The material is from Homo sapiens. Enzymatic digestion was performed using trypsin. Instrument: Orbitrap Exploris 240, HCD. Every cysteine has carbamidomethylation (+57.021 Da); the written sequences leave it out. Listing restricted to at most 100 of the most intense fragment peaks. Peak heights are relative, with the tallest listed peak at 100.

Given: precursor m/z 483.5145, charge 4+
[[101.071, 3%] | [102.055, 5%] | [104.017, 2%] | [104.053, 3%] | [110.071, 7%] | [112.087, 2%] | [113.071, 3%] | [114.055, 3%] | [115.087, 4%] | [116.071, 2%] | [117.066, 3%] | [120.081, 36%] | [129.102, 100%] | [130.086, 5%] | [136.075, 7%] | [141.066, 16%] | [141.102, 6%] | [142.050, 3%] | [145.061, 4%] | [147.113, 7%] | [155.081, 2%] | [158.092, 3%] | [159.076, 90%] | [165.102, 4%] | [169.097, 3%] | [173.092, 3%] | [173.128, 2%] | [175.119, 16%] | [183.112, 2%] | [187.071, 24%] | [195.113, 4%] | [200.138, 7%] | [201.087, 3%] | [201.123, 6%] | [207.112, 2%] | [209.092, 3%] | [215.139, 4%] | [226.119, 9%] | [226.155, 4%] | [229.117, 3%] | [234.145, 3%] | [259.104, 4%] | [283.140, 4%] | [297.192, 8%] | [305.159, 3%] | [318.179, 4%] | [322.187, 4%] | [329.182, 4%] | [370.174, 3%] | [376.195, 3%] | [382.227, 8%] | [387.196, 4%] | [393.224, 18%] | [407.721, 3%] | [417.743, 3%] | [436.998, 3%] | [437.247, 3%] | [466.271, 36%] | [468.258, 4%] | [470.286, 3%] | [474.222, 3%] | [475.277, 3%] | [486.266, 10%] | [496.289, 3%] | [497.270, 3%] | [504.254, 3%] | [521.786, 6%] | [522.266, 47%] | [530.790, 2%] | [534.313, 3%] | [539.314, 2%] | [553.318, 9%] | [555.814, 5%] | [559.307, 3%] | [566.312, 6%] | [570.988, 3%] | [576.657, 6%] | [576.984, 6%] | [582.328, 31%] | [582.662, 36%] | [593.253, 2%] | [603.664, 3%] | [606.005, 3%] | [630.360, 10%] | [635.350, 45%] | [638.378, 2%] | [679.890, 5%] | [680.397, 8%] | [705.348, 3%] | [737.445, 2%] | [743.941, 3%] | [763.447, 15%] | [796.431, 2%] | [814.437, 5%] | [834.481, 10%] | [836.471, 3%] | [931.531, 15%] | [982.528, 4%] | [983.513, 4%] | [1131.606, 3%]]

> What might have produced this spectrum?
* DASGNKVKAEPAKIEAFR, confident, 99%

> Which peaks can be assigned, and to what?
* 102.055 = E immonium
* 112.087 = R-NH3 immonium
* 117.066 = int(SG-CO)
* 120.081 = F immonium
* 141.102 = int(PA-CO)
* 145.061 = int(SG)
* 158.092 = y1-NH3+
* 159.076 = a2+
* 169.097 = int(PA)
* 173.092 = int(AE-CO)
* 175.119 = y1+
* 187.071 = b2+
* 200.138 = int(KA)
* 201.087 = int(AE)
* 259.104 = int(SGN)
* 297.192 = int(PAK)
* 305.159 = y2-NH3+
* 318.179 = y5++
* 322.187 = y2+
* 329.182 = int(KAE)
* 376.195 = y3-NH3+
* 382.227 = y6++
* 387.196 = int(SGNK)
* 393.224 = y3+
* 417.743 = y7++
* 436.998 = y16++++
* 437.247 = y16++++ M+1
* 466.271 = y8++
* 496.289 = y13+++
* 504.254 = y4-H2O+
* 521.786 = y9-H2O++
* 522.266 = y4+
* 530.790 = y9++
* 534.313 = y14+++
* 553.318 = y15+++
* 566.312 = y10++
* 582.328 = y16+++
* 582.662 = y16+++ M+1
* 606.005 = y17+++
* 630.360 = y11++
* 635.350 = y5+
* 679.890 = y12++
* 680.397 = y12++ M+1
* 743.941 = y13++
* 763.447 = y6+
* 796.431 = b16-H2O++
* 834.481 = y7+
* 931.531 = y8+
* 1131.606 = y10+